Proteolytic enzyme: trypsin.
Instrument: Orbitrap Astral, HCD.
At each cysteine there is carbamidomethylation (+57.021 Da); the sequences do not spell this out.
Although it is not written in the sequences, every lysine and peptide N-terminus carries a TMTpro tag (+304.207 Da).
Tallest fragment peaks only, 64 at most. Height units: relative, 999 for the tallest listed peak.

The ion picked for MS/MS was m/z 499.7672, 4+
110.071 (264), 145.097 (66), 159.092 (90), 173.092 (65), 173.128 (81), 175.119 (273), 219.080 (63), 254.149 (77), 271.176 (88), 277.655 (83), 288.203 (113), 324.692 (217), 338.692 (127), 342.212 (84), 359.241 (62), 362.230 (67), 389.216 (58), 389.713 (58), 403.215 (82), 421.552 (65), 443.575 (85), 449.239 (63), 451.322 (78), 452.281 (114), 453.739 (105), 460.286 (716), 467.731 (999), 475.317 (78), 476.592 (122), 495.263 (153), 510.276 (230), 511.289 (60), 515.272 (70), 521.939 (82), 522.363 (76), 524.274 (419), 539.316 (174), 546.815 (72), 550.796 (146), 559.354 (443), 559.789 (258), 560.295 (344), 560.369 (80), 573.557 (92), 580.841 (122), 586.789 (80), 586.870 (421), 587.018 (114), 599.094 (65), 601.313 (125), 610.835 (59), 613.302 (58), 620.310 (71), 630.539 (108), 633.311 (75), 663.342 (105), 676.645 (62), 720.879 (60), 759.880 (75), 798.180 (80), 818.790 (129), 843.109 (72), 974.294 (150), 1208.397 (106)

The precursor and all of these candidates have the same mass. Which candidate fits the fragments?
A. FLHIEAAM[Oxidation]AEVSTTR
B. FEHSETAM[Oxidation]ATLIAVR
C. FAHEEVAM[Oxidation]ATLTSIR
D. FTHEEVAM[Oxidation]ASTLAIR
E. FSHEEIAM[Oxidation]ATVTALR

Select E (FSHEEIAM[Oxidation]ATVTALR). The b and y ions that match come to 2 for A, 4 for B, 3 for C, 7 for D and 13 for E.

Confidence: secure, 99%
Fragment assignments:
- y1, 175.119
- y2, 288.203
- y3, 359.241
- y4, 460.286
- y5, 559.354
- b1, 452.281
- b2, 539.316
- b3++, 338.692
- b4++, 403.215
- b5++, 467.731
- b6++, 524.274
- b7++, 559.789
- b8++, 633.311
- y2-NH3, 271.176
- y3-NH3, 342.212
- b6-H2O++, 515.272
- b7-H2O++, 550.796
- b11-H2O++, 759.880
- p-H2O++++, 495.263
- AT-CO internal, 145.097
- AT internal, 173.092
- AM[Oxidation] internal, 219.080
- immonium H, 110.071
- b7++ isotope, 560.295